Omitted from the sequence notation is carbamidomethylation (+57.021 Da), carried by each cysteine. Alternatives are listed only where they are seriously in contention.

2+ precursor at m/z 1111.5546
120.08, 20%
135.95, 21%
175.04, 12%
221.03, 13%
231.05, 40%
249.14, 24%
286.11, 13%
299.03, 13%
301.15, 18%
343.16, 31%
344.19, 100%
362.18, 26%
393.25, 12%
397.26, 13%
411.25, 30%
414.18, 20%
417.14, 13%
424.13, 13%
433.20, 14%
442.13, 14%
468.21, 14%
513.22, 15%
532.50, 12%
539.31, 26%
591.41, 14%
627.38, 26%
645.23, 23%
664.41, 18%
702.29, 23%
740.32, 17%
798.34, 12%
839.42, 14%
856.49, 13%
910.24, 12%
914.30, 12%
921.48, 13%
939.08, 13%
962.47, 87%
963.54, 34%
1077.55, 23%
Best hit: FTLADNLVLSADPYYQYTK
Conf.: fairly high
Also possible: none close
Mass error: +0.2 ppm
Explained intensity: 58%
Bonds covered: 8 of 18
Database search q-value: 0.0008
Precursor neutral mass: 2221.095 Da
Interpreted peaks: 135.95 (imm. Y); 221.03 (a2); 231.05 (b2-H2O); 249.14 (b2); 344.19 (b3-H2O); 362.18 (b3); 393.25 (y3-H2O); 411.25 (y3); 433.20 (b4); 539.31 (y4); 645.23 (b6-NH3); 702.29 (y5); 856.49 (b8-H2O); 962.47 (y7); 963.54 (y7 13C); 1077.55 (y8)

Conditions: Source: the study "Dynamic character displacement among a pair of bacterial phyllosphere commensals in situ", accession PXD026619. The study covers Rhizobium sp. Leaf68 and Sphingomonas sp. Leaf257. The digest was prepared with trypsin. The instrument in this experiment was Orbitrap Fusion; ions were fragmented by HCD. Fragments were measured at unit resolution, so match them within 0.5 m/z.